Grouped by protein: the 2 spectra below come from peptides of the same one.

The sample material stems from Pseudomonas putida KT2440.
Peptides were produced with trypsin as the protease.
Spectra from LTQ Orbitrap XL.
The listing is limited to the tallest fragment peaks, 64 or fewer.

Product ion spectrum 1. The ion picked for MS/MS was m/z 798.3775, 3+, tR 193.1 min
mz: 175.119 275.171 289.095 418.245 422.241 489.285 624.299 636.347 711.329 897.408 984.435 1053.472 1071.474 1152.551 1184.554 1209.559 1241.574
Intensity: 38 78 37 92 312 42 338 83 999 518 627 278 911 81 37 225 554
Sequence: AKFAAFC(cam)QEVGLSSWSSDFGAK
Estimated confidence: 0.99
Annotation:
mz,ion
275.171,y3
422.241,y4
624.299,y6
711.329,y7
897.408,y8
984.435,y9
1071.474,y10
1184.554,y11
1241.574,y12
418.245,b4
489.285,b5
636.347,b6
1053.472,b9
1152.551,b10
1209.559,b11
289.095,internal-C(cam)Q

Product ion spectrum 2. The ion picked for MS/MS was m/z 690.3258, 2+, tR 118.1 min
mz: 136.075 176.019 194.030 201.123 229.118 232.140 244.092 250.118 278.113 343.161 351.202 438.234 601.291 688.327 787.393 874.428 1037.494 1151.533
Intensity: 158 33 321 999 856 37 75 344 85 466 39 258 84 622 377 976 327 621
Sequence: VENYSVSYSGFK
Estimated confidence: 0.99
Annotation:
mz,ion
351.202,y3
438.234,y4
601.291,y5
688.327,y6
787.393,y7
874.428,y8
1037.494,y9
1151.533,y10
229.118,b2
343.161,b3
201.123,a2
244.092,internal-EN
250.118,internal-NY-28
278.113,internal-NY
136.075,Imm-Y

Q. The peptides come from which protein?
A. Uncharacterized protein (PP_5467, A0A140FW16).

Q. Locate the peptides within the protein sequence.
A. VENYSVSYSGFK (306-317), AKFAAFCQEVGLSSWSSDFGAK (333-354).

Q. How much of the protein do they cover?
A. A total of 34 of 402 residues (8%).